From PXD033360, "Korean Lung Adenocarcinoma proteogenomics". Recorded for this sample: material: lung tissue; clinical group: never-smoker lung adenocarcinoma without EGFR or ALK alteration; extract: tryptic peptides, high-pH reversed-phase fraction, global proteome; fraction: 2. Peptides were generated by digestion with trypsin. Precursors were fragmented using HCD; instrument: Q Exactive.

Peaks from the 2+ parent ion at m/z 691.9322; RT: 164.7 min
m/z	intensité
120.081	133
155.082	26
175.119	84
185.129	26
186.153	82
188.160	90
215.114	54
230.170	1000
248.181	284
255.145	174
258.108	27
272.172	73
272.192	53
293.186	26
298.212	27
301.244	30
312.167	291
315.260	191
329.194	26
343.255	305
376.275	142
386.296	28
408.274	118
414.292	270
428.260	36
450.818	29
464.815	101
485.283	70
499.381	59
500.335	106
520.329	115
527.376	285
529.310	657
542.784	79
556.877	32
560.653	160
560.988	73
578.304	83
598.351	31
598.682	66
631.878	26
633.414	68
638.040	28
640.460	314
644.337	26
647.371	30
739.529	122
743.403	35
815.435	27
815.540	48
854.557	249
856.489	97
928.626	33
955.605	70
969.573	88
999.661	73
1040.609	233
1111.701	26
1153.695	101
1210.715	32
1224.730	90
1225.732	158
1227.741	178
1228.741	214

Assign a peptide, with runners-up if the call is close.
(tmt)-LALLVDTVGPR [near certain]

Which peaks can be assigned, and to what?
internal GP: 155.082
y1: 175.119
internal AL: 185.129
cleaved tag: 230.170
y2-NH3: 255.145
y2: 272.172
internal ALL: 298.212
y3-NH3: 312.167
a1: 315.260
y3: 329.194
b1: 343.255
a2: 386.296
b2: 414.292
y4: 428.260
a3: 499.381
b3: 527.376
y5: 529.310
b4: 640.460
y6: 644.337
b5: 739.529
y7: 743.403
b6: 854.557
y8: 856.489
b7: 955.605
y9: 969.573
y10: 1040.609
b9: 1111.701

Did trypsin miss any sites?
There are none.

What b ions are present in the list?
b1, b2, b3, b4, b5, b6, b7 and b9.

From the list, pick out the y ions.
y1, y2, y3, y4, y5, y6, y7, y8, y9 and y10.